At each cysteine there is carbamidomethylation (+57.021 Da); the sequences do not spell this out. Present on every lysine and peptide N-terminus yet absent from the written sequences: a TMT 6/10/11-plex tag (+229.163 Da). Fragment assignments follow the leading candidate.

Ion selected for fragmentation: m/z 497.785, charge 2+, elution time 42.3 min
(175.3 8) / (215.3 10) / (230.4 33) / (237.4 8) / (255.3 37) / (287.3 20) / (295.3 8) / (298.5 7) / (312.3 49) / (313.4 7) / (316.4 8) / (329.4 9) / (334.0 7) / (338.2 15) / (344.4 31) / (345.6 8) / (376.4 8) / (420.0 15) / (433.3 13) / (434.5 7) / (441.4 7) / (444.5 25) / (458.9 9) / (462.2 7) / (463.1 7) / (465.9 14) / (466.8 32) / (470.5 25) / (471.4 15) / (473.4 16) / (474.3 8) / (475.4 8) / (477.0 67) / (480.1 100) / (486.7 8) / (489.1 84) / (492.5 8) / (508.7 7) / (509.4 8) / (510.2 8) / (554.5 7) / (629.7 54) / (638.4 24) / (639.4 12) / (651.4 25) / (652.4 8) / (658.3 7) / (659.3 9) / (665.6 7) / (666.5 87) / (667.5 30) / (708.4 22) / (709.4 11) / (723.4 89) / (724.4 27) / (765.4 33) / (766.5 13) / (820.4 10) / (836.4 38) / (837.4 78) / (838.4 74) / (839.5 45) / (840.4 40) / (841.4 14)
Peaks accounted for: y1 175.3 | y6 554.5 | y7 651.4 | y8 708.4 | b1 287.3 | b2 344.4 | b3 441.4 | b6 666.5 | b7 723.4 | b8 820.4 | a6 638.4 | p-H2O++ 489.1 | y7 isotope 652.4 | b6 isotope 667.5 | y8 isotope 709.4 | b7 isotope 724.4
Possible sequences:
1. GGPGPAGPR | 0.95
Chemical formula: C40[13C]4H72N13[15N]O12; Calculated monoisotopic mass: 993.5559 Da; Explained intensity: 32%; Cleavages seen: 6 of 8; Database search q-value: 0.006; Source protein: Collagen alpha-1(III) chain (Col3a1, P08121); Location: 509-517; Taxon: Mus musculus; Order not shown by the fragments: G4-A6

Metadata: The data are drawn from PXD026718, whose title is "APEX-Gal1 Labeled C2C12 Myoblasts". The sample derives from Mus musculus. Conditions of this sample: strain: C2C12; material: myoblast cells; treatment: APEX-galectin-1 proximity labeling; extract: streptavidin enrichment of biotinylated proteins. Proteolysis: trypsin. These are CID spectra acquired on Orbitrap Fusion. The fragment scans are low resolution (about ±0.5 m/z).